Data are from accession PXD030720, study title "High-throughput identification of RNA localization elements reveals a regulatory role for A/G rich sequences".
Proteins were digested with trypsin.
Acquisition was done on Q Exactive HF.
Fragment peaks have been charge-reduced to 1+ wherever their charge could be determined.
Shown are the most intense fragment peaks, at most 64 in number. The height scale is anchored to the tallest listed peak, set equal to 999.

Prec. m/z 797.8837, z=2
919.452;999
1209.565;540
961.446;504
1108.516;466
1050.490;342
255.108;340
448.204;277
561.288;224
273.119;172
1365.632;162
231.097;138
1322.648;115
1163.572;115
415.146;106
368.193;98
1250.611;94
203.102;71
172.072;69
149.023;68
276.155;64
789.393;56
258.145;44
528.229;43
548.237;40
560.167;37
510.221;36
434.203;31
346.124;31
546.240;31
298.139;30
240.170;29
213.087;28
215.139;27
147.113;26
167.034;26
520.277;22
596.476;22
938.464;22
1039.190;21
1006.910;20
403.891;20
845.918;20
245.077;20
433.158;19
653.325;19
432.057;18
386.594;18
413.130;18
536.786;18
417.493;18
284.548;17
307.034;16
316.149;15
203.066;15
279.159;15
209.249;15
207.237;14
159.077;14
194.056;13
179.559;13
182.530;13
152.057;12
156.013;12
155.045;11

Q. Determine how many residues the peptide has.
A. 15 residues in total.

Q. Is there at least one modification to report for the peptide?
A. No modifications to list.

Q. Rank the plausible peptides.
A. NGTLTFGDLDIGDEK [very strong, 99%]

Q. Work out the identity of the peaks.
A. {"y1+": 147.11, "b2-NH3+": 155.05, "GT internal": 159.08, "b2+": 172.07, "TL internal": 215.14, "DE internal": 245.08, "b3-H2O+": 255.11, "y2-H2O+": 258.15, "b3+": 273.12, "y2+": 276.16, "b4-H2O+": 368.19, "y4+": 448.20, "y5+": 561.29, "y7+": 789.39, "b9+": 919.45, "y9+": 961.45, "y10+": 1108.52, "y11+": 1209.57, "y12+": 1322.65}

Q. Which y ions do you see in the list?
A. y1, y2, y4, y5, y7, y9, y10, y11 and y12.

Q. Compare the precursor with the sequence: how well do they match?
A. The error is +0.4 ppm, given a calculated m/z of 797.8834.

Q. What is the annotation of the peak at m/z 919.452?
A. The signal at m/z 919.452 corresponds to b9+, namely the first 9 residues (NGTLTFGDL), charge 1+.